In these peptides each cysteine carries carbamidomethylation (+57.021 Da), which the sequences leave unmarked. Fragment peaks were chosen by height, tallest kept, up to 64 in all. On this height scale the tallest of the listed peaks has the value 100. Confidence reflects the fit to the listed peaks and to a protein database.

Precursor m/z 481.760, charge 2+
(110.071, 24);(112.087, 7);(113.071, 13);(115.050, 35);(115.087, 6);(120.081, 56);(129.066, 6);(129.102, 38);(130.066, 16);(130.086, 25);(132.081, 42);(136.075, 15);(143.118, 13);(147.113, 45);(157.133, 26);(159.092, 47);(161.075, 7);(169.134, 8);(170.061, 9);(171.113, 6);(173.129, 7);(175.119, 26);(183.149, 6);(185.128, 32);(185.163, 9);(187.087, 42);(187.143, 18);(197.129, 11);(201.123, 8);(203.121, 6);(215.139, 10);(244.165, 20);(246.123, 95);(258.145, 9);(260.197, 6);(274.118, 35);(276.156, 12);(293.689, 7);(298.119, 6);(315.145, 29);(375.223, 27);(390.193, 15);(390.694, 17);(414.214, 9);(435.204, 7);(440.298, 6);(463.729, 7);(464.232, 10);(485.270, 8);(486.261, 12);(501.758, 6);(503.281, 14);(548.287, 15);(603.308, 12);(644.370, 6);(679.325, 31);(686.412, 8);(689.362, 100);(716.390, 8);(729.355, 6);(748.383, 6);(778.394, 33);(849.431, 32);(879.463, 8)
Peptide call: IAVMLMER
Match confidence: 99%
Modifications: none
Chemical formula: C41H75N11O11S2
Bonds covered: 6 of 7
Precursor neutral mass: 961.505 Da
Residues the ladder does not order: M6-E7
Fragment assignments:
778.39  y6
185.13  b2
849.43  y7
679.33  y5
157.13  a2
175.12  y1
548.29  y4
112.09  imm(R-NH3)
435.20  y3

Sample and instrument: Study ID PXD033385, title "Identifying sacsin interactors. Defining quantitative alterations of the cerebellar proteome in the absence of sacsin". Species listed for the study: Homo sapiens and Mus musculus. Recorded for this sample: strain: C57BL/6; material: cerebellum; genotype: Sacs knockout; extract: whole tissue lysate (8 M urea); method: Orbitrap Exploris 480. Digestion: trypsin. The technique used to fragment the peptides was HCD.